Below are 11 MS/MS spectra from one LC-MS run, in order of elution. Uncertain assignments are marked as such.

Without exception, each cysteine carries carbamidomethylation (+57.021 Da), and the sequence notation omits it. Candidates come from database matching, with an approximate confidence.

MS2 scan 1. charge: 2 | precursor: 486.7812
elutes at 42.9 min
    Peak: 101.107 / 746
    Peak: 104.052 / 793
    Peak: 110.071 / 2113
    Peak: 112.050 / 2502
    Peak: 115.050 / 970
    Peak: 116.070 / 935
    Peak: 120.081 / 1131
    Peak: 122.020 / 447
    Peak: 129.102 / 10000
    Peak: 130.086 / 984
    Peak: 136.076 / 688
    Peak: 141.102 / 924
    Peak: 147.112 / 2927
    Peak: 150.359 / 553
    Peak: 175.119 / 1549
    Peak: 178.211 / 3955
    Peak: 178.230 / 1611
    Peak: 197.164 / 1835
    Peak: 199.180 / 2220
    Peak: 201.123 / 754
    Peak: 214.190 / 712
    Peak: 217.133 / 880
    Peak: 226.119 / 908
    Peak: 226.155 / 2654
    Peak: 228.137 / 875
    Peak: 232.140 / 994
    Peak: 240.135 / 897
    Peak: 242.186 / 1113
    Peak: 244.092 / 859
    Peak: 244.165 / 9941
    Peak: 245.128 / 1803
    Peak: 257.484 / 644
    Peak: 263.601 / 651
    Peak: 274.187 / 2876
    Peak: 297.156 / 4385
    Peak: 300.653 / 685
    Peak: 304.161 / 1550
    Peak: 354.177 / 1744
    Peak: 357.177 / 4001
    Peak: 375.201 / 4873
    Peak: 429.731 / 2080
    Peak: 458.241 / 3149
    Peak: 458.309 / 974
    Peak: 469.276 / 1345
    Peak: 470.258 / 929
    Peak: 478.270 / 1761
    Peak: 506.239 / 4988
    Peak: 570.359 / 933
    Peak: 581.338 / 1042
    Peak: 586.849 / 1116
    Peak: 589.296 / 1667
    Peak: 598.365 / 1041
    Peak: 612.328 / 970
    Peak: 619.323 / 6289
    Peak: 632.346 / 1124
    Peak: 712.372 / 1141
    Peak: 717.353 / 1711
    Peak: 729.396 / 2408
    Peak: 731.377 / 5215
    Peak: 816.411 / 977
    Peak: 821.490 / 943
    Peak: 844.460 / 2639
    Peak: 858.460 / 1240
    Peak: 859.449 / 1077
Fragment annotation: 147.112 = y1+ +K, 244.165 = y2+ +P, 375.201 = y3+ +M, 731.377 = y6+ +NEL, 844.460 = y7+ +I, 242.186 = b2+ +KI, 729.396 = b6+, 129.102 = y1-H2O+, 130.086 = y1-NH3+, 226.155 = y2-H2O+, 300.653 = y5-NH3++, 712.372 = b6-NH3+, 101.107 = a1+, 214.190 = a2+, 478.270 = precursor-NH3++, 357.177 = internal-INE, 470.258 = internal-INEL, 104.052 = M immonium
First choice: KINELMPK
Match confidence: 99%
Calculated mass: 971.5474 Da; Backbone bonds with an ion: 5 of 7

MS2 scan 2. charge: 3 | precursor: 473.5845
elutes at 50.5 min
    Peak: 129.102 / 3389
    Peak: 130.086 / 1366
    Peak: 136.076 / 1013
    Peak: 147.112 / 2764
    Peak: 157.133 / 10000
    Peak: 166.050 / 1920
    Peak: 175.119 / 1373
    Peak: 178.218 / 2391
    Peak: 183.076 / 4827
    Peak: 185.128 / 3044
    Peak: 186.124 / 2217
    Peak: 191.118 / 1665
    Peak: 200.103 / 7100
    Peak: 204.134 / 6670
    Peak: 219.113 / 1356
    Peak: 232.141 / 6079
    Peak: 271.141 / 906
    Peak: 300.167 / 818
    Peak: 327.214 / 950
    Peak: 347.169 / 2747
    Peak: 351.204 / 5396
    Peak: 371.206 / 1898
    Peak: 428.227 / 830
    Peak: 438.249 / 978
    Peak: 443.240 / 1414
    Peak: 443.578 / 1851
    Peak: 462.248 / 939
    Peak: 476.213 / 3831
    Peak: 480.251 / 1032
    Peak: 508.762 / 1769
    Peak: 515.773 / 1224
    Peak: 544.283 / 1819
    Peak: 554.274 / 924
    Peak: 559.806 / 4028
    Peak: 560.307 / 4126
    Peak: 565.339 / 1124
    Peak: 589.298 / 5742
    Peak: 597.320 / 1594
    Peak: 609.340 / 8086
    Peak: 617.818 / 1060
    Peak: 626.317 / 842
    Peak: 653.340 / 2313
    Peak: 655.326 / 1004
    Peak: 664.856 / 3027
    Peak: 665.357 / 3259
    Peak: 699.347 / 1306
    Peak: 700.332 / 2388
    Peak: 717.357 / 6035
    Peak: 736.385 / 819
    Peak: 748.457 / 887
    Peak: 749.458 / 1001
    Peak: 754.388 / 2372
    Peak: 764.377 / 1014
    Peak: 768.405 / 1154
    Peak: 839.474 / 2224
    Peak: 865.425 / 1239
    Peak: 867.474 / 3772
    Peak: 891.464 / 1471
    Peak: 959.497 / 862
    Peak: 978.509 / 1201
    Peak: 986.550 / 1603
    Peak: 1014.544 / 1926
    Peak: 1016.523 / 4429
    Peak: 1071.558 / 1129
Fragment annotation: 175.119 = y1+ +R, 351.204 = y6++, 544.283 = y9++ +EEQ, 959.497 = b9+, 443.240 = y3-NH3+, 700.332 = b6-H2O+
First choice: FLAEEQAGLERR
Match confidence: 90%
Calculated mass: 1417.7314 Da; Backbone bonds with an ion: 4 of 11

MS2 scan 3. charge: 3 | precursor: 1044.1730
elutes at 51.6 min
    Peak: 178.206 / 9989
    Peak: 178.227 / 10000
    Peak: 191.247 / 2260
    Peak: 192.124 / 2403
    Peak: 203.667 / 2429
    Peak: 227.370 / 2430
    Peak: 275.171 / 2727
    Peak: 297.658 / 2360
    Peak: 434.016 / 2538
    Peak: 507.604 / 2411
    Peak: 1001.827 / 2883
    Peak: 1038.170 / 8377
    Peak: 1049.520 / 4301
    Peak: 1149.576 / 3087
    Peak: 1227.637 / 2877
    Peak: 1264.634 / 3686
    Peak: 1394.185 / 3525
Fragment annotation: 275.171 = y2+ +QK, 1049.520 = y19++, 1149.576 = y21++ +SI, 1264.634 = y23++ +ET, 1038.170 = precursor-H2O+++
First choice: ESKEEETSIDVAGK(+114.04)PNEVTKAAESPDQK
Match confidence: 35%
Also possible: ESKEEETSIDVAGKPNEVTK(+114.04)AAESPDQK (confidence 20%); ESKEEETSIDVAGKPNEVTKAAESPDQK(+114.04) (confidence 5%)

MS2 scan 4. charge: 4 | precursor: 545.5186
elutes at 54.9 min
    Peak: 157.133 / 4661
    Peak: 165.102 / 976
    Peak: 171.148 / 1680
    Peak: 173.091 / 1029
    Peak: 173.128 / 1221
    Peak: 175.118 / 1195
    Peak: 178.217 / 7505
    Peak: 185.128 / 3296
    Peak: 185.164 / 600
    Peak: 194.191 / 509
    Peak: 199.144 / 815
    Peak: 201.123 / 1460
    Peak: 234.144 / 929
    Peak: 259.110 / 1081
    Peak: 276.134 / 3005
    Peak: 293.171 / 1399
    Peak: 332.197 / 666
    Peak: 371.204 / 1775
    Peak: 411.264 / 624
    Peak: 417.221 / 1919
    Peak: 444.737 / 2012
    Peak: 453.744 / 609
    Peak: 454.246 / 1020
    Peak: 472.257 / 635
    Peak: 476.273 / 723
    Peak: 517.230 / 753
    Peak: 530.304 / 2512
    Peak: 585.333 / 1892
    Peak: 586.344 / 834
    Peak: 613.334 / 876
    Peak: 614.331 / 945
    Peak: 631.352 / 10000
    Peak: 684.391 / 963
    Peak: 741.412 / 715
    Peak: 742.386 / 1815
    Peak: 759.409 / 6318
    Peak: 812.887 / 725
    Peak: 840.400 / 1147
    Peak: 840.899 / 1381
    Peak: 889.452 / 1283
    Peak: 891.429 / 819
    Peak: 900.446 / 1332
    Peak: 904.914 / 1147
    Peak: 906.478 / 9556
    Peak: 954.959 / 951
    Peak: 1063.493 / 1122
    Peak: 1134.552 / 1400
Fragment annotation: 234.144 = y2+ +SK, 476.273 = y4+ +EI, 613.334 = y5+ +H, 900.446 = y8+ +SEA, 1063.493 = y9+ +Y, 1134.552 = y10+ +A, 840.400 = y14++, 904.914 = y15++ +E, 173.091 = b2+ +AT, 840.899 = y14++ iso1
First choice: ATVVESSEK(+114.04)AYSEAHEISK
Match confidence: 90%
Calculated mass: 2178.0441 Da; Backbone bonds with an ion: 9 of 18
Probably co-isolated: AIFQTIQNR, 2+, precursor 545.80. Ions: 175.118 = y1+, 185.128 = b2+, 332.197 = b3+, 417.221 = y3+, 530.304 = y4+, 631.352 = y5+, 759.409 = y6+, 906.478 = y7+

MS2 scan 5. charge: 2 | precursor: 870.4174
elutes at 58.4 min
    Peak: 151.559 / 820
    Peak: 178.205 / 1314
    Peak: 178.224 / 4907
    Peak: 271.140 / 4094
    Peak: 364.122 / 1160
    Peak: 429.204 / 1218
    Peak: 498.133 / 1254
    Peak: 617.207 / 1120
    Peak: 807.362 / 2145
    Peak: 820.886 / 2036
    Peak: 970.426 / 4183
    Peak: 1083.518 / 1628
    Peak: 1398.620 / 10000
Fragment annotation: 807.362 = y7+, 970.426 = y8+ +Y, 1083.518 = y9+ +I, 1398.620 = y12+ +GEE, 820.886 = y13++ +K(+114.04)
First choice: VK(+114.04)GEEIYSMDEGIR
Match confidence: 90%
Calculated mass: 1738.8196 Da; Backbone bonds with an ion: 5 of 13

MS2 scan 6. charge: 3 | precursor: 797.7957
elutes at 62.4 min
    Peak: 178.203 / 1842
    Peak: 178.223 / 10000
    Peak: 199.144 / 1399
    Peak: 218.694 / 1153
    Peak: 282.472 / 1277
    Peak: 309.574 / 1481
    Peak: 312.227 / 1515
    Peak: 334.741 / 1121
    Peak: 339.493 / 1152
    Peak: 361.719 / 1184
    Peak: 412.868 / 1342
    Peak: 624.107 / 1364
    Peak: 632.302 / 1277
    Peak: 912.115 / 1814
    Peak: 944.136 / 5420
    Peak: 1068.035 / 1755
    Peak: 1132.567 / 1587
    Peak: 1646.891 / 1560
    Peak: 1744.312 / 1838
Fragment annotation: 632.302 = y6+, 199.144 = b2+ +VV, 312.227 = b3+ +I
First choice: VVIIGAGK(+114.04)PAAVVLQTKGSPESR
Match confidence: 30%
Also possible: VVIIGAGKPAAVVLQTK(+114.04)GSPESR (confidence 30%)

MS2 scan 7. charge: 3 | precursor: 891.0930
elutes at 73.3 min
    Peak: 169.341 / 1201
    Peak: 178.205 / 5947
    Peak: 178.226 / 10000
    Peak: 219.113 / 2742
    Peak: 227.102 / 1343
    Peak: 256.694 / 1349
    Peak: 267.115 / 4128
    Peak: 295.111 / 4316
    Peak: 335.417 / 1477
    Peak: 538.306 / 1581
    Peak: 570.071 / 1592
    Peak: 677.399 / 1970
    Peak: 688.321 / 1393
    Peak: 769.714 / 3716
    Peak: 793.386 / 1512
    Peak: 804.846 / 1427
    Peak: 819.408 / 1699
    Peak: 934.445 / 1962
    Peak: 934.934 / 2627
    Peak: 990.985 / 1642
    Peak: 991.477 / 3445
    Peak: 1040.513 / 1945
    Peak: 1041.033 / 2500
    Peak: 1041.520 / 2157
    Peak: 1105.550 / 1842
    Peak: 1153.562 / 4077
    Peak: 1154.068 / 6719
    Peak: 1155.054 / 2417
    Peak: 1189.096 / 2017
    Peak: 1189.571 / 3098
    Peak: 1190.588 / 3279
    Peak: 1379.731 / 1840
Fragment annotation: 819.408 = y12++, 934.445 = y14++ +DD, 990.985 = y15++ +L, 1040.513 = y16++ +V, 1153.562 = y18++ +PE, 1189.096 = y19++ +A, 295.111 = b2+ +YM, 267.115 = a2+, 1154.068 = y18++ iso1
First choice: YMAPEVLDDSINMKHFESFK(+114.04)R
Match confidence: 45%
Also possible: YMAPEVLDDSINMK(+114.04)HFESFKR (confidence 40%)

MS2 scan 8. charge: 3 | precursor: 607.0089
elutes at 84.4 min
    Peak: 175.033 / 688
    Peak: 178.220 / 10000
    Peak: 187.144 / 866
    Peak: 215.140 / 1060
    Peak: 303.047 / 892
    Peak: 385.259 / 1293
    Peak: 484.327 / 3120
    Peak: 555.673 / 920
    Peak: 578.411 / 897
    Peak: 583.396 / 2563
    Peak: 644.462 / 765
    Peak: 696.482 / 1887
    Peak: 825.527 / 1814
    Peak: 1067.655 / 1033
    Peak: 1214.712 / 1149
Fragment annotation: 385.259 = y3+ +LPR, 484.327 = y4+ +V, 583.396 = y5+ +V, 696.482 = y6+ +L, 825.527 = y7+ +E, 1067.655 = y8+ +K(+114.04), 215.140 = b2+ +IT, 187.144 = a2+
First choice: ITDFQFK(+114.04)ELVVLPR
Match confidence: 99%
Calculated mass: 1818.0040 Da; Backbone bonds with an ion: 7 of 13

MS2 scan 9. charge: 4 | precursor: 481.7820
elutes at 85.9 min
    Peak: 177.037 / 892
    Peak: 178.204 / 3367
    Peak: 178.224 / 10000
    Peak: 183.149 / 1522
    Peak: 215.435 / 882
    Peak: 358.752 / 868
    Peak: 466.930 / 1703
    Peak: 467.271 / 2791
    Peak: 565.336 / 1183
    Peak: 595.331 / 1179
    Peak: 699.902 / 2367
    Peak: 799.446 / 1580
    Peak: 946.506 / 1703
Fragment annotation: 565.336 = y5+, 799.446 = y7+ +PH, 946.506 = y8+ +F, 699.902 = y11++ +PIK(+114.04), 466.930 = y11+++
First choice: EAVILPIK(+114.04)FPHLFTGK
Match confidence: 90%
Calculated mass: 1923.0982 Da; Backbone bonds with an ion: 4 of 15

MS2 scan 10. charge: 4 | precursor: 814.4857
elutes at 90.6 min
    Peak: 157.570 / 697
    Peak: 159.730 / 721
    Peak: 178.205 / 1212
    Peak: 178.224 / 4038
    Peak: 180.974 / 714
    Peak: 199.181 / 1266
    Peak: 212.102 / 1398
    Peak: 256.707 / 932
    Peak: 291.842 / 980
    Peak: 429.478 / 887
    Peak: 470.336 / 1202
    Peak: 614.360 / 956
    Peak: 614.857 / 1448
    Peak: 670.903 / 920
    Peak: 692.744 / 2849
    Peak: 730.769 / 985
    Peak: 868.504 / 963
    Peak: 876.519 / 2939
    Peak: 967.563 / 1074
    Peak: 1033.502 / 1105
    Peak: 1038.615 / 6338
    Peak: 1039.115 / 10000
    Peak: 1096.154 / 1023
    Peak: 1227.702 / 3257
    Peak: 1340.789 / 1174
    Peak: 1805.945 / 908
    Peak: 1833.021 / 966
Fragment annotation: 1227.702 = y11+, 614.360 = y11++, 1340.789 = y12+ +L, 670.903 = y12++, 876.519 = y16++, 1038.615 = y19++ +PNI, 692.744 = y19+++, 967.563 = b11+, 199.181 = a2+, 212.102 = internal-PN, 614.857 = y11++ iso1, 1039.115 = y19++ iso1
First choice: LLGGVTIAQGGVLPNIQAVLLPKK(+114.04)TSATVGPK
Match confidence: 30%
Also possible: LLGGVTIAQGGVLPNIQAVLLPK(+114.04)KTSATVGPK (confidence 25%); LLGGVTIAQGGVLPNIQAVLLPKKTSATVGPK(+114.04) (confidence 5%)

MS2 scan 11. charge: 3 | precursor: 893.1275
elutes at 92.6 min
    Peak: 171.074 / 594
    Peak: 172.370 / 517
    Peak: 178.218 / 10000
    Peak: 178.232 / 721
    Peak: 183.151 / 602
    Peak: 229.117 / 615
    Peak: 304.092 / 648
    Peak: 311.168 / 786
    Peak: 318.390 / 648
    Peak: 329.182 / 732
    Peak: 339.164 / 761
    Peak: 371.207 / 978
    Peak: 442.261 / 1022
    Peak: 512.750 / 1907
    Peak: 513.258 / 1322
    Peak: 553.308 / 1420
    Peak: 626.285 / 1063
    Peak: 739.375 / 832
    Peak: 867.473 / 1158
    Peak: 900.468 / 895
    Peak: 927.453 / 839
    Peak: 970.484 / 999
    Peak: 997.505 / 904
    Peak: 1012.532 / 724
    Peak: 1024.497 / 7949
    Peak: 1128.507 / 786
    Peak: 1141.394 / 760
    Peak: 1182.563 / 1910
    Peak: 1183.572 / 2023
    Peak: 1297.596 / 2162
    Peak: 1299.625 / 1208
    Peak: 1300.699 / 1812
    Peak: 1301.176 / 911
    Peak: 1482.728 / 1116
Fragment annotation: 626.285 = y6+, 739.375 = y7+ +I, 927.453 = y9+ +GM, 1024.497 = y10+ +P, 512.750 = y10++, 1182.563 = y12+ +GT, 1297.596 = y13+ +D, 997.505 = y20++, 339.164 = b4-H2O+, 553.308 = b6-H2O+, 867.473 = b18-NH3++, 229.117 = internal-LD, 371.207 = internal-GAK(+114.04), 1183.572 = y12+ iso1
First choice: EGGLLTLAGAK(+114.04)AALDGTPGMIGYGMAK
Match confidence: 90%
Calculated mass: 2676.3615 Da; Backbone bonds with an ion: 7 of 26

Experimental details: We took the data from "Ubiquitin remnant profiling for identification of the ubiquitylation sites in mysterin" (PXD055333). The sample originates from Homo sapiens. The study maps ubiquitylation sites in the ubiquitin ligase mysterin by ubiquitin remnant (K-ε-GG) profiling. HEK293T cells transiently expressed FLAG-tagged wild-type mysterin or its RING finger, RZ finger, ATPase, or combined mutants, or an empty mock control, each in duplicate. Sample conditions: strain: HEK293T; material: cells; genotype: mysterin RING finger and ATPase mutant (H4014N/K2426A/K2775A) overexpression; extract: K-ε-GG ubiquitin remnant peptide enrichment. Proteins were digested with trypsin. The spectra come from Orbitrap Fusion Lumos, and fragmentation was by HCD.